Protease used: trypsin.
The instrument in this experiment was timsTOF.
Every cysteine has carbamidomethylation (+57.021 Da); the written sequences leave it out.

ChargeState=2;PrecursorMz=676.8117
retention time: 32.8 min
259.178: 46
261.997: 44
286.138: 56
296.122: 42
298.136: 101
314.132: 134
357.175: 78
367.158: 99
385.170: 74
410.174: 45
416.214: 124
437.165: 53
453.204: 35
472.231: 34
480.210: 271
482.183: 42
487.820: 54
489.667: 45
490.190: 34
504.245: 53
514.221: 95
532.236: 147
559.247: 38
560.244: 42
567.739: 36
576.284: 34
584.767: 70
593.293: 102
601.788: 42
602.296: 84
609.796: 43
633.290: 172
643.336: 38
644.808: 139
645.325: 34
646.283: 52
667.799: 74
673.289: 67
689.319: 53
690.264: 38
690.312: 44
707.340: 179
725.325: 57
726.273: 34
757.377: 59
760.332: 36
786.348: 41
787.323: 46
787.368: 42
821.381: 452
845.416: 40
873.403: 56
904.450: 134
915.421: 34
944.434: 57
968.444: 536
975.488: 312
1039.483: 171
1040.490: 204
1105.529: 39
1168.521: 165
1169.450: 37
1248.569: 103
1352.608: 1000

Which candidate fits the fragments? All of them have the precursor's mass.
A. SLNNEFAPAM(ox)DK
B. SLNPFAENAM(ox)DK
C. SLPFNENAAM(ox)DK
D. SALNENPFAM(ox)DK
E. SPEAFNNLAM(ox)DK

Selected: E, SPEAFNNLAM(ox)DK.

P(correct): 99%
What each peak is: 1352.61 p, 968.44 y8, 821.38 y7, 975.49 y9-64, 480.21 y4, 1040.49 y9 13C, 707.34 y6, 633.29 y11(2+), 1039.48 y9, 1168.52 y10, 532.24 b5, 644.81 p-64(2+), 314.13 b3, 904.45 y8-64, 416.21 y4-64, 593.29 y5, 298.14 internal PEA, 367.16 b4-18, 514.22 b5-18, 357.18 a4, 667.80 p-18(2+), 385.17 b4, 584.77 y10(2+), 673.29 internal PEAFNN, 757.38 y7-64, 944.43 b9, 873.40 b8, 286.14 a3, 689.32 y6-18, 504.25 a5, 646.28 b6, 690.31 y6-17, 296.12 b3-18, 845.42 a8, 643.34 y6-64, 559.25 internal PEAFN, 760.33 b7